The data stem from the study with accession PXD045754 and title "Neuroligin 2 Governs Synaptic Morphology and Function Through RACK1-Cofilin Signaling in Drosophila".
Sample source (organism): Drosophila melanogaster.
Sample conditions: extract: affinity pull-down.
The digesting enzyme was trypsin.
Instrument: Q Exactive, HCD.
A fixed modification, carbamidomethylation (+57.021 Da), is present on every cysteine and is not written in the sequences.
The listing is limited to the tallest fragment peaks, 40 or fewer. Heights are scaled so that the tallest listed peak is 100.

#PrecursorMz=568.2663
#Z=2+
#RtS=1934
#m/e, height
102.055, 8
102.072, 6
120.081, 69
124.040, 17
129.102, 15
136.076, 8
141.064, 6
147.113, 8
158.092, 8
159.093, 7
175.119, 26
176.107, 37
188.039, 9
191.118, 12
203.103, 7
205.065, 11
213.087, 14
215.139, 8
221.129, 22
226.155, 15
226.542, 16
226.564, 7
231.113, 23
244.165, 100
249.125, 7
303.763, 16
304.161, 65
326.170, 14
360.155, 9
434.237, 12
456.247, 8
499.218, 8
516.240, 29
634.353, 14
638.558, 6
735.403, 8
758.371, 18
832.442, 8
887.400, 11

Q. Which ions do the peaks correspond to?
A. {"175.12": "y1", "304.16": "y2", "516.24": "y4", "758.37": "y6", "887.40": "y7", "249.13": "b2", "158.09": "y1-NH3", "499.22": "y4-NH3", "231.11": "b2-H2O", "360.16": "b3-H2O", "221.13": "a2", "213.09": "PD internal", "102.06": "immonium E", "120.08": "immonium F"}

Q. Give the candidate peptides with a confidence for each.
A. FTELEPDER, confident, 99%

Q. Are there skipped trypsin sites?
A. Count: 0.

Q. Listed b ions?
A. b2.